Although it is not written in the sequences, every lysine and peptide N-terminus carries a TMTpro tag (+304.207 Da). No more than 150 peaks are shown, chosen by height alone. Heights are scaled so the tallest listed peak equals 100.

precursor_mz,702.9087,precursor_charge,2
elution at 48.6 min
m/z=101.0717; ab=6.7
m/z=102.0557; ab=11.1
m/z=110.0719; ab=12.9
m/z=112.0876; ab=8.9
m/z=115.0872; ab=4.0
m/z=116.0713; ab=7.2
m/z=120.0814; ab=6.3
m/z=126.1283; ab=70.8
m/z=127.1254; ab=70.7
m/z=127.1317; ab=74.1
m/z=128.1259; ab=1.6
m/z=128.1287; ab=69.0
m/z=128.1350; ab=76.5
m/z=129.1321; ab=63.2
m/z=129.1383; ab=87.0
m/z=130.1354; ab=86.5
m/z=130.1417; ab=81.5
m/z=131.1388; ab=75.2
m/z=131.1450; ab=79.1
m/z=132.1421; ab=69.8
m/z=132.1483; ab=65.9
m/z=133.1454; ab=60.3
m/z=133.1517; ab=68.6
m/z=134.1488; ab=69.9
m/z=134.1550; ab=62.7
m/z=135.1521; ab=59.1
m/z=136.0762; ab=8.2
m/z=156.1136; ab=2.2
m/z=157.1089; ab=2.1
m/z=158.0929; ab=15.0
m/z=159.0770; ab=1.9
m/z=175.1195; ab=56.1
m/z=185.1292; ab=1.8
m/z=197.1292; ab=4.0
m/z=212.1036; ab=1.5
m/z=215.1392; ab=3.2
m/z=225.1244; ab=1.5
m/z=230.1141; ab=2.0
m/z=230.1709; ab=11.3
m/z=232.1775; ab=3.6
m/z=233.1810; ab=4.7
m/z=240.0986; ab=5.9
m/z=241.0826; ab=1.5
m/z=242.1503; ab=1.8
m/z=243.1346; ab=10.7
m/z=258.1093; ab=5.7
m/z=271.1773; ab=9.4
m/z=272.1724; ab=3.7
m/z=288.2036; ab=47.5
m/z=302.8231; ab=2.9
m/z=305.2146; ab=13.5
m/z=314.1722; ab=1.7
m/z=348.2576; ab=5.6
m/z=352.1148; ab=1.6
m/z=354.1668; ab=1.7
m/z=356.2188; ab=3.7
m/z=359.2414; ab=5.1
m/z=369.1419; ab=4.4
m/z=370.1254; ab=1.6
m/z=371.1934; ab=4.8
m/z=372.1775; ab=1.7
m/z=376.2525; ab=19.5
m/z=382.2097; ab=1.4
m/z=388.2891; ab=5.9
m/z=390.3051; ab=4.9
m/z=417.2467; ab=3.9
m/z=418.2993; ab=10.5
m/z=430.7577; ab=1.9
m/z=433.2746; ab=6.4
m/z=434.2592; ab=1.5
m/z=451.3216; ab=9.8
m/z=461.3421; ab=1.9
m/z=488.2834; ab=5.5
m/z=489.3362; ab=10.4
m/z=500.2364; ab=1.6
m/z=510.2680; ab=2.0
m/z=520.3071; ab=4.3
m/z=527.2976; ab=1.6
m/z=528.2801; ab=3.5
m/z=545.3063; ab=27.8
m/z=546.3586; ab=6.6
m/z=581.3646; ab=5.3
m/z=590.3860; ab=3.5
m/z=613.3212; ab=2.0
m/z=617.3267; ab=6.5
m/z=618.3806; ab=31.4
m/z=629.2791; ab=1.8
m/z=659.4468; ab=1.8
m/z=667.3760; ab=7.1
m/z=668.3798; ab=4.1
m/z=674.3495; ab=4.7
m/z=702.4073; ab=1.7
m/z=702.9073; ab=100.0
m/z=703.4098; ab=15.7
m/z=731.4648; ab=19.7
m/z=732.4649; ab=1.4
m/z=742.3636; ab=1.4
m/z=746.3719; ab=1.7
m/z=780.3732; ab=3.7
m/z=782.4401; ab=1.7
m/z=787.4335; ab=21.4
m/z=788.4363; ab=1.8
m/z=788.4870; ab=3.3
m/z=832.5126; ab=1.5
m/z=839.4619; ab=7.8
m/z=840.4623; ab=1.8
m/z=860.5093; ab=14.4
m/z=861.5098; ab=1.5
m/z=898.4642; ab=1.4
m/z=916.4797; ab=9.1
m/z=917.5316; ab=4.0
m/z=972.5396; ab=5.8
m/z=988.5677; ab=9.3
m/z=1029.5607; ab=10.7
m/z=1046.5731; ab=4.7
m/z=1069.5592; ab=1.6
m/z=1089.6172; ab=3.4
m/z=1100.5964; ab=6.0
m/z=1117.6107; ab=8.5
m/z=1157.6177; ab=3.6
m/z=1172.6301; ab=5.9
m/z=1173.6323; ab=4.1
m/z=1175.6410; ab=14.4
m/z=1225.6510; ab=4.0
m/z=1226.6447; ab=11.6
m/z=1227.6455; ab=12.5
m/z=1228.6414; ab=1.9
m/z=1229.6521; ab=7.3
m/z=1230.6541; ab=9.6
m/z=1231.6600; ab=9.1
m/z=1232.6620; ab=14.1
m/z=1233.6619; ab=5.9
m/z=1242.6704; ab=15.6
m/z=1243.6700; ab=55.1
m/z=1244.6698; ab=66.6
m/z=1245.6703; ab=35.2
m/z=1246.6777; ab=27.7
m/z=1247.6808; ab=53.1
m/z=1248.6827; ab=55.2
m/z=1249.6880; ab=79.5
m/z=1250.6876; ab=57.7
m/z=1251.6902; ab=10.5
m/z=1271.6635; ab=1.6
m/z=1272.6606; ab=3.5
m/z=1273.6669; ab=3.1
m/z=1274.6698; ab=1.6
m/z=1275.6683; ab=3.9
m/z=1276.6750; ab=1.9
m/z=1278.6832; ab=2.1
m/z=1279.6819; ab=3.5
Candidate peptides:
1) ALELEQELR - very high
Formula: C55[13C]7H106N14[15N]2O20
Calculated monoisotopic mass: 1403.7945 Da
Intensity explained: 68%
Protein: Alanine aminotransferase 1 (Gpt, Q8QZR5)
Location: 45-53
Taxon: Mus musculus
Peak assignments: parent++ 702.9073 | tag reporter 129.1383 | tag reporter 130.1354 | tag reporter 130.1417 | tag reporter 131.1450 | tag reporter 128.1350 | tag reporter 131.1388 | tag reporter 127.1317 | tag reporter 126.1283 | tag reporter 127.1254 | tag reporter 134.1488 | tag reporter 132.1421 | tag reporter 128.1287 | tag reporter 133.1517 | tag reporter 132.1483 | tag reporter 129.1321 | tag reporter 134.1550 | tag reporter 133.1454 | tag reporter 135.1521 | y_1 175.1195 | y_2 288.2036 | b_3 618.3806 | y_4 545.3063 | y_6 787.4335 | b_4 731.4648 | b_1 376.2525 | parent++ 13C 703.4098 | y_1-NH3 158.0929 | b_5 860.5093 | intact tag 305.2146 | Imm-E 102.0557 | y_8 1029.5607 | b_2 489.3362 | y_2-NH3 271.1773 | b_6 988.5677 | y_7 916.4797 | Imm-R-NH3 112.0876 | b_7 1117.6107 | Imm-Q 101.0717 | a_1 348.2576 | int LEQ 371.1934 | y_5 674.3495 | y_3 417.2467 | int LEL 356.2188 | a_3 590.3860 | y_4-NH3 528.2801 | a_7 1089.6172 | y_1-H2O 157.1089 | a_2 461.3421 | y_6 13C 788.4363 | int ELE 372.1775 | int ELE-H2O 354.1668 | y_4-H2O 527.2976 | tag reporter 128.1259 | int ELEQ 500.2364 | b_5 13C 861.5098 | a_5 832.5126 | y_7-H2O 898.4642 | b_4 13C 732.4649

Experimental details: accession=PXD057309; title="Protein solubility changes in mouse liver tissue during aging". Organism: Mus musculus. The study examines how protein solubility changes in mouse liver with age, profiling soluble and insoluble (insolubilome) protein fractions. Liver tissue fractions from mice of different ages were TMT 18-plex labelled, pooled and fractionated, so each run holds all conditions. Conditions of this sample: run type: fraction series; material: liver; fraction: 22. The sample was digested using trypsin. The peptide ions were fragmented by HCD; the mass spectrometer was Orbitrap Exploris 480.